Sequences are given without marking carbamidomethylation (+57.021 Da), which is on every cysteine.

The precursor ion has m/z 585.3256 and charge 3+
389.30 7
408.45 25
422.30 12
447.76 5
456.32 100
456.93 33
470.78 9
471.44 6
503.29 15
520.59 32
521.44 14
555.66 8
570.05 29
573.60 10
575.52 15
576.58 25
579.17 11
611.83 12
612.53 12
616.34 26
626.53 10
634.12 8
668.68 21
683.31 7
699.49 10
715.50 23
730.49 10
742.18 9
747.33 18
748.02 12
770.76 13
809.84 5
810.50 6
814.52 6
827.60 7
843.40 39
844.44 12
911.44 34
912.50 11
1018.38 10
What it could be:
#1 MENINKIPVVINGAGGK: 99%
PTMs: none; Theoretical neutral mass: 1752.9556 Da; Precursor error: -0.4 ppm; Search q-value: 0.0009
Matched peaks:
mz,ion
389.30,y5
503.29,y6
616.34,y7
715.50,y8
814.52,y9
911.44,y10
456.32,y10^2
634.12,y13^2
730.49,b6
843.40,b7
422.30,b7^2
470.78,b8^2
520.59,b9^2
570.05,b10^2
626.53,b11^2
683.31,b12^2
747.33,b14^2 or y15^2
844.44,b7 13C
912.50,y10 13C

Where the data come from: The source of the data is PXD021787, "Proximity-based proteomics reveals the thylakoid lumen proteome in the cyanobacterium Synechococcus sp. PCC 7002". Species in the dataset: Synechococcus sp. and Picosynechococcus sp. PCC 7002. Conditions of this sample: strain: PCC 7002; material: cells; medium: A+ medium, 37 °C, continuous light; treatment: biotin-phenol 2.5 mM 30 min then H2O2 10 mM 1 min (APEX2 labelling); extract: streptavidin enrichment of biotinylated proteins, on-bead trypsin digest. Proteolysis: trypsin. Measured on Q Exactive HF-X. Fragment m/z values are accurate only to about 0.5.